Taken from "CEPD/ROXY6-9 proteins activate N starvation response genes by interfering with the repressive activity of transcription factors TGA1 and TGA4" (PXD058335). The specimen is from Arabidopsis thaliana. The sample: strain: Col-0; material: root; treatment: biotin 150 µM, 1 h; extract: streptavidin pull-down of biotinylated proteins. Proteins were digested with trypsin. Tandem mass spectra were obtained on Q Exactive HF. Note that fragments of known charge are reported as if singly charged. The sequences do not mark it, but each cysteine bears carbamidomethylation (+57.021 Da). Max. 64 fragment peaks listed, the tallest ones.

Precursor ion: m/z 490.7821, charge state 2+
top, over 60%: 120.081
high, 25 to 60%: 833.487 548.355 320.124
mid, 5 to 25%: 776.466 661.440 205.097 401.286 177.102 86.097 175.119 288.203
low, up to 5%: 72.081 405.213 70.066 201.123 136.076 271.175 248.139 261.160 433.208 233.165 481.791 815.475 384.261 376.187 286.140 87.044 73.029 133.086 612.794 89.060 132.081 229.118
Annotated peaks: 120.081: imm F, 833.487: y7, 548.355: y4, 320.124: b3, 776.466: y6, 661.440: y5, 205.097: b2, 401.286: y3, 177.102: a2, 86.097: imm L/I, 175.119: y1, 288.203: y2, 405.213: a4, 201.123: int(DL-CO), 271.175: y2-NH3, 261.160: int(LF), 433.208: b4, 233.165: int(LF-CO), 815.475: y7-H2O, 384.261: y3-NH3, 376.187: int(DLF), 286.140: int(GDL), 229.118: int(DL)
Interpretation: FGDLFLLR
Reliability: confident
Matched intensity: 94%
Bonds covered: 7 of 7
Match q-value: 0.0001